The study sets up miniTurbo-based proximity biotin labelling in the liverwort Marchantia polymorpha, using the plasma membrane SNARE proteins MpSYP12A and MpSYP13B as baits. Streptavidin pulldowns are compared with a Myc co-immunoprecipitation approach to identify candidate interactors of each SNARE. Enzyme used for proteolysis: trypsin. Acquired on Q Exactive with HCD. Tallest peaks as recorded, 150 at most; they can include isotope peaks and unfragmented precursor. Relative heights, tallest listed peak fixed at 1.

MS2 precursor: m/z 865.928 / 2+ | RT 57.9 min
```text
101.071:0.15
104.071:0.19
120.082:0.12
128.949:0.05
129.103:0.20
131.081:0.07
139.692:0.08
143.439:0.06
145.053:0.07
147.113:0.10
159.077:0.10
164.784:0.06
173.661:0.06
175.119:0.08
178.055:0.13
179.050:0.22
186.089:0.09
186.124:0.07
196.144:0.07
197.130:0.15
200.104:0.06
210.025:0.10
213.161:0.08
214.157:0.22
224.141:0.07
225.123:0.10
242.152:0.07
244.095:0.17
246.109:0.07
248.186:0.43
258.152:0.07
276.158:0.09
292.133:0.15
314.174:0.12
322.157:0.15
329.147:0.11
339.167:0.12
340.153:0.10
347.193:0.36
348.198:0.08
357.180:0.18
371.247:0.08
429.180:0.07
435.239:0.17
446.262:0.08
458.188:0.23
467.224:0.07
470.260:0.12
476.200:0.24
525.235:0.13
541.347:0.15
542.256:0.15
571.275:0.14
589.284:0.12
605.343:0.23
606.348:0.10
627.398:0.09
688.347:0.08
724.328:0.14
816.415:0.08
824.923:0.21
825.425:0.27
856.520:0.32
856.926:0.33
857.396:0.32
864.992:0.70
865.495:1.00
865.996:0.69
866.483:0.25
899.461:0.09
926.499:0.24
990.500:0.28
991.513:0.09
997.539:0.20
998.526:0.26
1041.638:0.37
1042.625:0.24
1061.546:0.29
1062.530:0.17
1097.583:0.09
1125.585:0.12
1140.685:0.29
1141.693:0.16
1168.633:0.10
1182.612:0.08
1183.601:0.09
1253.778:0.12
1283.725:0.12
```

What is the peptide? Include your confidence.
QLDQGQAGDNVGLLM[+15.9949]R 0.99

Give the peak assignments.
m/z 175.119: y1 +R
m/z 322.157: y2 +M[+15.9949]
m/z 435.239: y3 +L
m/z 605.343: y5 +GL
m/z 990.500: y9
m/z 1061.546: y10 +A
m/z 242.152: b2 +QL
m/z 357.180: b3 +D
m/z 542.256: b5 +QG
m/z 541.347: y5-CH4SO
m/z 997.539: y10-CH4SO
m/z 224.141: b2-H2O
m/z 225.123: b2-NH3
m/z 339.167: b3-H2O
m/z 340.153: b3-NH3
m/z 467.224: b4-H2O
m/z 525.235: b5-NH3
m/z 724.328: b7-NH3
m/z 101.071: a1
m/z 214.157: a2
m/z 856.926: precursor-H2O²⁺
m/z 244.095: internal AGD
m/z 329.147: internal DNV
m/z 606.348: y5+i
Probable second peptide in the scan: SASTEIVGKPTVLVAEK, 2+, precursor 864.99. Ions: y1 147.113, b2 159.077, b3 246.109, y2 276.158, y3 347.193, y4 446.262, b5 476.200, b6 589.284, y8 856.520, y10 1041.638, y12 1253.778, b13 1283.725